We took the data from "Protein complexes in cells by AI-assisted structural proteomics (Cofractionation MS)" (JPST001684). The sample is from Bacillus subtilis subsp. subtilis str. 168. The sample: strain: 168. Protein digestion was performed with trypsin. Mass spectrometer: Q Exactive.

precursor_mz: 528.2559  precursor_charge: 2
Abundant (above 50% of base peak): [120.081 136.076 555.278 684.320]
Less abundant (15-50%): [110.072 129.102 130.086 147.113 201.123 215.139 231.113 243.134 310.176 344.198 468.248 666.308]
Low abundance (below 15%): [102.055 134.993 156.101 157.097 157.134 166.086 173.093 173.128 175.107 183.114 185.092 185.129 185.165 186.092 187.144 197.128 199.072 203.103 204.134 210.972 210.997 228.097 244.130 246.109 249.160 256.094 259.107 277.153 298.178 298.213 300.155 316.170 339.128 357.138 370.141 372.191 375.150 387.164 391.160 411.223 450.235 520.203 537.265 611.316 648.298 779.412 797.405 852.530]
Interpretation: (-17.03)-QFIESGTYK - 0.99
Mods: cyclisation to pyroglutamate on the N-terminus
Chemical formula: C49H70N10O16
Bond coverage: 7 of 8
Protein match: Beta-ketoacyl-[acyl-carrier-protein] synthase III 1 (fabHA, O34746)
Taxon: Bacillus subtilis
Precursor neutral mass: 1054.497 Da
Order taken from the database: Q1-F2
Fragment annotation: 147.11 y1 +K, 310.18 y2 +Y, 411.22 y3 +T, 468.25 y4 +G, 555.28 y5 +S, 684.32 y6 +E, 797.41 y7 +I, 259.11 b2 +(-17.03)-QF, 372.19 b3 +I, 129.10 y1-H2O, 130.09 y1-NH3, 450.24 y4-H2O, 537.27 y5-H2O, 666.31 y6-H2O, 231.11 a2, 344.20 a3, 215.14 int IE-CO, 228.10 int SGT-H2O, 243.13 int IE, 246.11 int SGT, 375.15 int ESGT, 102.06 imm. E, 120.08 imm. F, 136.08 imm. Y